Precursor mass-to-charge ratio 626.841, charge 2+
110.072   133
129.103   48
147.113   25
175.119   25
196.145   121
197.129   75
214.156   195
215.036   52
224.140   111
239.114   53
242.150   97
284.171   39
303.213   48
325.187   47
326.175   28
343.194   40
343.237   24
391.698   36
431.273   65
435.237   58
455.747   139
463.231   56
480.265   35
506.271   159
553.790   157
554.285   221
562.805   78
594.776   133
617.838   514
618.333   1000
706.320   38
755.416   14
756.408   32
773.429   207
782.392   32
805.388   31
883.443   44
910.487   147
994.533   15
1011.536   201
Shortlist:
1. QLTHENVQRK (secure, 99%)
Theoretical neutral mass: 1251.6684 Da; Cleavages seen: 6 of 9; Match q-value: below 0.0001; Protein: Splicing factor 3A subunit 3 (Sf3a3, Q9D554); Location: 339-348; Protein's organism: Mus musculus; Measured neutral mass: 1251.667 Da; Residues whose order the peaks leave open: Q1-L2, E5-V7
Ions assigned:
- Imm-H, 110.072
- y1-H2O, 129.103
- y1, 147.113
- a2, 214.156
- b2-H2O, 224.140
- internal-TH, 239.114
- b2, 242.150
- y2, 303.213
- b3-H2O, 325.187
- b3-NH3, 326.175
- b3, 343.194
- y3, 431.273
- y7++, 455.747
- b4-NH3, 463.231
- y8++, 506.271
- b9++, 553.790
- p-H2O++, 617.838
- p-NH3++, 618.333
- b6-NH3, 706.320
- y6-H2O, 755.416
- y6-NH3, 756.408
- y6, 773.429
- b7-NH3, 805.388
- y7, 910.487
- y8, 1011.536

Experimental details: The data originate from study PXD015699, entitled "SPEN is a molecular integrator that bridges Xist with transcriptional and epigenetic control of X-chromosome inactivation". Sample species: Mus musculus. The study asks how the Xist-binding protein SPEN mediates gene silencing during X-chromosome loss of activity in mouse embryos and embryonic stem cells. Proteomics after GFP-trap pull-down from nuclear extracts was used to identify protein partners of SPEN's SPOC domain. Sample details: material: nuclear extract; extract: GFP-trap immunoprecipitate. Digestion: trypsin. Peptides were fragmented with HCD and the spectra were recorded on Q Exactive HF-X.